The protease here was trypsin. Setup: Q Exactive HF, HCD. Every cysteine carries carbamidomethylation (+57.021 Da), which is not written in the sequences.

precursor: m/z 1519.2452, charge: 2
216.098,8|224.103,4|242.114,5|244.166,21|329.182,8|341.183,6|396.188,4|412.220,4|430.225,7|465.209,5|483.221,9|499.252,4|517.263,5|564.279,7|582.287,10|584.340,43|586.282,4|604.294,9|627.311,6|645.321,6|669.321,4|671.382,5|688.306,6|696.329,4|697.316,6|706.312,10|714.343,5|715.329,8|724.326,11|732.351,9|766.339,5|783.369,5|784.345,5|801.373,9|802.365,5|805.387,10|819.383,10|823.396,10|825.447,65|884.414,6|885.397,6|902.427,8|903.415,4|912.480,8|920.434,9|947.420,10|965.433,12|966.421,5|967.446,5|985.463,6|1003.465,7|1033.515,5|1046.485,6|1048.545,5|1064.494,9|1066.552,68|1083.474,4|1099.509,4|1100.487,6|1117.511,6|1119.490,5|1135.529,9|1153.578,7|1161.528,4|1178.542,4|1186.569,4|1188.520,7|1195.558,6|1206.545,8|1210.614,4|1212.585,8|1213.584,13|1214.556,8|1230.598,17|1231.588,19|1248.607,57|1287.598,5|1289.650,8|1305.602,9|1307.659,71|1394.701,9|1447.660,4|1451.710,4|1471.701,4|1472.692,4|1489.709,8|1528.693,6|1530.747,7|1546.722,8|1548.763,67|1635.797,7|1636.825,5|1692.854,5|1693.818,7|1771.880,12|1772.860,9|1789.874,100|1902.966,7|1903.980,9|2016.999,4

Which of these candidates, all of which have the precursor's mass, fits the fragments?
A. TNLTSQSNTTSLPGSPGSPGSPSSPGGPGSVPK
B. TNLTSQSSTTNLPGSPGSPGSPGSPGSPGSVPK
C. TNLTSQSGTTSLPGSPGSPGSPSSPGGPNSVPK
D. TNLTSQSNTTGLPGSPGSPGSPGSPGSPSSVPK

Answer B: TNLTSQSSTTNLPGSPGSPGSPGSPGSPGSVPK.

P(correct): 99%
Annotation:
1789.874	y21
1307.659	y15
1066.552	y12
1548.763	y18
825.447	y9
1248.607	b12
584.340	y6
244.166	y2
1231.588	b12-NH3
1230.598	b12-H2O
1771.880	y21-H2O
819.383	b8
1903.980	y22 13C
483.221	internal-PGSPGS
920.434	b9
801.373	b8-H2O
1772.860	y21-NH3
732.351	b7
1394.701	y16
1135.529	b11
912.480	y10
715.329	b7-NH3
216.098	b2
329.182	b3
1289.650	y15-H2O
1489.709	b15
902.427	b9-H2O
1635.797	y19
1530.747	y18-H2O
1153.578	y13
1003.465	b10-H2O
1902.966	y22
430.225	b4
1117.511	b11-H2O
627.311	b6-H2O
645.321	b6
341.183	internal-PGSV
1048.545	y12-H2O
517.263	b5
242.114	internal-PGS
802.365	b8-NH3
714.343	b7-H2O
499.252	b5-H2O
903.415	b9-NH3
1472.692	b15-NH3
224.103	internal-PGS-H2O
396.188	internal-PGSPG
2016.999	y23
1210.614	y14
1451.710	y17
412.220	b4-H2O
1471.701	b15-H2O